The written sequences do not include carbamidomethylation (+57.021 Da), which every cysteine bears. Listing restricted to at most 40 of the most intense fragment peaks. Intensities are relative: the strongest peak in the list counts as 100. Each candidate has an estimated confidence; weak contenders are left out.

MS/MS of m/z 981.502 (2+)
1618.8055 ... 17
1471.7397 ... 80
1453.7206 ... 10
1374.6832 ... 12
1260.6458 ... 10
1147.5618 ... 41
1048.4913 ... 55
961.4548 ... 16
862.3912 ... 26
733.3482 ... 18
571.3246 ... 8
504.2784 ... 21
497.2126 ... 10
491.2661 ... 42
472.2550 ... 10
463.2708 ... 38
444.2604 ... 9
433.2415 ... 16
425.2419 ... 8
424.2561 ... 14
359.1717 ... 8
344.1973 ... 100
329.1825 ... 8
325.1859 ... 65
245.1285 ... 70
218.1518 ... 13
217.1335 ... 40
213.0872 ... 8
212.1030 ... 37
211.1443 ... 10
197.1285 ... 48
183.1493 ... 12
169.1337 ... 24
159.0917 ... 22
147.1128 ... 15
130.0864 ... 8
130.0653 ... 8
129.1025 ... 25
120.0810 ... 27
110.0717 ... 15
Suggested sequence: FPVFPNIVSVENDASQAK, probability 99%
Chemical formula: C89H136N22O28
Cleavages seen: 14 of 17
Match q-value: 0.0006
Residues the ladder does not order: F1-P2, N12-D13, S15-Q16
Explained peaks:
m/z 120.08: Imm-F
m/z 129.10: y1-H2O
m/z 130.09: y1-NH3
m/z 147.11: y1
m/z 169.13: PV-CO internal
m/z 197.13: PV internal
m/z 212.10: PN internal
m/z 217.13: a2
m/z 218.15: y2
m/z 245.13: b2
m/z 325.19: PNI internal
m/z 329.18: y3-NH3
m/z 344.20: b3
m/z 359.17: FPN internal
m/z 424.26: PNIV internal
m/z 433.24: y4
m/z 463.27: a4
m/z 472.26: FPNI internal
m/z 491.27: b4
m/z 504.28: y5
m/z 733.35: y7
m/z 862.39: y8
m/z 961.45: y9
m/z 1048.49: y10
m/z 1147.56: y11
m/z 1260.65: y12
m/z 1374.68: y13
m/z 1453.72: y14-H2O
m/z 1471.74: y14
m/z 1618.81: y15

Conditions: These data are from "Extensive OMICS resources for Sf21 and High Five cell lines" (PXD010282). Species listed for the study: Spodoptera frugiperda and Trichoplusia ni. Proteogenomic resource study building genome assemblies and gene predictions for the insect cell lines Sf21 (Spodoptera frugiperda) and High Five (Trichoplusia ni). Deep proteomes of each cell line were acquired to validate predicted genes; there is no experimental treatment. Protease used: trypsin. Note that fragments of known charge are reported as if singly charged.